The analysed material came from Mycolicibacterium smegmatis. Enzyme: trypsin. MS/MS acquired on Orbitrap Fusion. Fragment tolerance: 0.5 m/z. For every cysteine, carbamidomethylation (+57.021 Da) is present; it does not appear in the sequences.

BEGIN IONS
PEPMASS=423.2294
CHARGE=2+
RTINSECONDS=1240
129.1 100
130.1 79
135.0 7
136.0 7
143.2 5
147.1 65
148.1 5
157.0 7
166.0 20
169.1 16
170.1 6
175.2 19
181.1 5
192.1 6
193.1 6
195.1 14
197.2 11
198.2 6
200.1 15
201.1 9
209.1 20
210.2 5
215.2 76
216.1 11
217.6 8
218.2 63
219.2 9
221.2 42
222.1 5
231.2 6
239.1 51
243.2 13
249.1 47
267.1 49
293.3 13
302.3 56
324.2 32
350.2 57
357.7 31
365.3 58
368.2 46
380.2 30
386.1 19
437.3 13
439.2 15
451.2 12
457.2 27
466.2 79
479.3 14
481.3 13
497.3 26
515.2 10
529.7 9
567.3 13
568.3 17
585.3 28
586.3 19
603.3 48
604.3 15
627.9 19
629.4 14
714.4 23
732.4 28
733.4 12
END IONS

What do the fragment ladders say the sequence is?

The precursor is at m/z 423.2294, its charge is 2+, and its neutral mass is 844.444 Da.

y ladder as read from the C-terminus, with water plus a proton (19.018) as the base:
y1 147.1: +128.1 = K/Q
y2 218.2: +71.1 = A
y3 365.3: +147.1 = F
y4 466.2: +100.9 = T
y5 603.3: +137.1 = H
y6 732.4: +129.1 = E
The whole peptide (MH+) lies 113.1 above the last y ion, matching L/I

b series, read from the N-terminus, starting from a proton (1.007):
b2 243.2: +242.2 = maybe E + L/I, or K/Q + N; order not shown
b3 380.2: +137.0 = H
b4 481.3: +101.1 = T
MH+ less water exceeds the last b ion by 346.1, corresponding to maybe C(+57.02) + W; order not shown

IEHTFAK, calculated mass 844.444 Da, is the peptide that was matched. Note that the steps do not separate L from I or K from Q.

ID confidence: high, 99%
Identified fragments: {"147.1": "y1+", "218.2": "y2+", "365.3": "y3+", "466.2": "y4+", "603.3": "y5+", "302.3": "y5++", "732.4": "y6+", "243.2": "b2+", "380.2": "b3+", "481.3": "b4+", "350.2": "b6++", "129.1": "y1-H2O+", "200.1": "y2-H2O+", "585.3": "y5-H2O+", "714.4": "y6-H2O+", "215.2": "a2+", "604.3": "y5+ 13C", "733.4": "y6+ 13C"}